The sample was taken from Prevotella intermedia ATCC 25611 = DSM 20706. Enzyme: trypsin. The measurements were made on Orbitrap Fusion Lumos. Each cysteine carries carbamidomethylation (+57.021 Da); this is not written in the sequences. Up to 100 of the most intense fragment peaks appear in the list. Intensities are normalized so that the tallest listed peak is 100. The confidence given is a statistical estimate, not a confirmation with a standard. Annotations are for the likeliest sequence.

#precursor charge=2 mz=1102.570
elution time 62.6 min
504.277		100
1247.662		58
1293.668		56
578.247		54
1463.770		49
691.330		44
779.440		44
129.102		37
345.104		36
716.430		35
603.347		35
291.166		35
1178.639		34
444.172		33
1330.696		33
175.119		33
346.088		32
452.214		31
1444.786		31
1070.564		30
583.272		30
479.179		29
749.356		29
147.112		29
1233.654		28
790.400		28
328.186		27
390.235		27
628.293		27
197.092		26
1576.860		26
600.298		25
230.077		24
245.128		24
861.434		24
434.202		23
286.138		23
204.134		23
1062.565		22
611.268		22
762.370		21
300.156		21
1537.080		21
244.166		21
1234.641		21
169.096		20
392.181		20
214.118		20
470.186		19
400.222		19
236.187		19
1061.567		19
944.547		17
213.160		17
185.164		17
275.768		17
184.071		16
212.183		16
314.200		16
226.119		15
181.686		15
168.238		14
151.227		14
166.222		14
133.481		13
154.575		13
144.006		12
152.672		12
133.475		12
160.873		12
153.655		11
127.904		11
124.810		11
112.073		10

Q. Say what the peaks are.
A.
ion	m/z
y5	504.277
y12	1293.668
y14	1463.770
y1-H2O	129.102
DND internal	345.104
y7	716.430
y6	603.347
y3	291.166
y11	1178.639
DNDV internal	444.172
DAYE internal	479.179
y1	147.112
DVI internal	328.186
y4	390.235
b6	628.293
y15	1576.860
a6	600.298
AVD internal	286.138
y2	204.134
b6-NH3	611.268
b3	300.156
YEV internal	392.181
VNVS internal	400.222
y9	944.547

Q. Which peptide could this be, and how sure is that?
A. LADNDVIAVDAYEVLVNVSGK - fairly high

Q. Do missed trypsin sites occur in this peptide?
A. None were missed.

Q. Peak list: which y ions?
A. y1, y2, y3, y4, y5, y6, y7, y9, y11, y12, y14 and y15.

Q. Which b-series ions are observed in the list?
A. b3 and b6.